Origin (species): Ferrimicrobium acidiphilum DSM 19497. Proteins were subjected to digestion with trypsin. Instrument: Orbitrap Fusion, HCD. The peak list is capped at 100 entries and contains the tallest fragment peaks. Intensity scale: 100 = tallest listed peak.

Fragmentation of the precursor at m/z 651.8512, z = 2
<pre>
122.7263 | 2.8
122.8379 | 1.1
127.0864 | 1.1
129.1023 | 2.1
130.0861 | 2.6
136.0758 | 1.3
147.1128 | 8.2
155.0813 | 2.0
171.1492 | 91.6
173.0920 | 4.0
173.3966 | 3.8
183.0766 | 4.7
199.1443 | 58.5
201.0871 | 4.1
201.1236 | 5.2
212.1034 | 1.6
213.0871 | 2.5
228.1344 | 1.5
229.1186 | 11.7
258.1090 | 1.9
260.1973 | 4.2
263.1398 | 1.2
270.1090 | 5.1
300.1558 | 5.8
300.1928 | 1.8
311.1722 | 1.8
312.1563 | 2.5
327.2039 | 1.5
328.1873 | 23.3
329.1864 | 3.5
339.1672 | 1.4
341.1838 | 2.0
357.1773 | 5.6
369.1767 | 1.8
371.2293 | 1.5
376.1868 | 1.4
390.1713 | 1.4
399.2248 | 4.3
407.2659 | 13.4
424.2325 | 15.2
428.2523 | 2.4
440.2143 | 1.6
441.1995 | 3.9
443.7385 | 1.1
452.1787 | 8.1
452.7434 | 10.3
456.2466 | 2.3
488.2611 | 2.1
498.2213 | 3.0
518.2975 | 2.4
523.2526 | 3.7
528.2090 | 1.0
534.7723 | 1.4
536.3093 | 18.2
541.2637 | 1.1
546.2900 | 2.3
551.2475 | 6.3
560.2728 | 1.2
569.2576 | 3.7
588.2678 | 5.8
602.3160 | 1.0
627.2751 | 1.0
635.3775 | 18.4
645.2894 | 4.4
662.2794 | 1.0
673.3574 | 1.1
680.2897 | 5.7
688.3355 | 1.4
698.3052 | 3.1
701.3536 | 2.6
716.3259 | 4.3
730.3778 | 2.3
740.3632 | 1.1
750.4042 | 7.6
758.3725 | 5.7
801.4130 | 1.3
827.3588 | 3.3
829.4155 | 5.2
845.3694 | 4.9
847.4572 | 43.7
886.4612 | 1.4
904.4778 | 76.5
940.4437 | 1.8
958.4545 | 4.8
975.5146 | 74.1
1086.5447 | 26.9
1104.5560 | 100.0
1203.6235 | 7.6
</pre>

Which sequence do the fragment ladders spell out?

Charge 2+ and m/z 651.8512 put the neutral mass of the precursor at 1301.688 Da.

y fragments, read from the C-terminus, starting with one water and one proton (19.018):
y1 147.1128: +128.0950 = K
y2 260.1973: +113.0845 = L/I
y3 407.2659: +147.0686 = F
y4 536.3093: +129.0434 = E
y5 635.3775: +99.0682 = V
y6 750.4042: +115.0267 = D
y7 847.4572: +97.0530 = P
y8 904.4778: +57.0206 = G
y9 975.5146: +71.0368 = A
y10 1104.5560: +129.0414 = E
y11 1203.6235: +99.0675 = V
What is left from the last y ion to MH+: 99.07 = V

Reading the b ions from the N-terminus, with a proton (1.007) as the start:
b2 199.1443: +198.1370 = possibly V + V
b3 328.1873: +129.0430 = E
b4 399.2248: +71.0375 = A
b5 456.2466: +57.0218 = G

Record: peptide VVEAGPDVEFIK, matched; mass 1301.687 Da, calculated. The mass differences alone cannot distinguish L from I.

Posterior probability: 99%
Labelled peaks: 1104.5560 y10, 171.1492 a2, 904.4778 y8, 975.5146 y9, 199.1443 b2, 847.4572 y7, 1086.5447 y10-H2O, 328.1873 b3, 635.3775 y5, 536.3093 y4, 424.2325 y7(2+), 407.2659 y3, 229.1186 int VE, 452.7434 y8(2+), 147.1128 y1, 750.4042 y6, 1203.6235 y11, 588.2678 int PDVEF, 300.1558 int VEA, 357.1773 int VEAG, 201.1236 int VE-CO, 270.1090 int GPD, 183.0766 int EA-H2O, 399.2248 b4, 260.1973 y2, 201.0871 int EA, 173.0920 int EA-CO, 441.1995 int PDVE, 701.3536 int PDVEFI, 130.0861 y1-NH3, 213.0871 int PD, 312.1563 int PDV, 518.2975 y4-H2O, 428.2523 a5, 456.2466 b5, 488.2611 y9(2+), 129.1023 y1-H2O, 155.0813 int GP, 258.1090 int EAG, 369.1767 int GPDV, 300.1928 a3, 371.2293 a4, 886.4612 y8-H2O, 376.1868 int VEF, 443.7385 y8-H2O(2+), 127.0864 int GP-CO, 602.3160 y11(2+)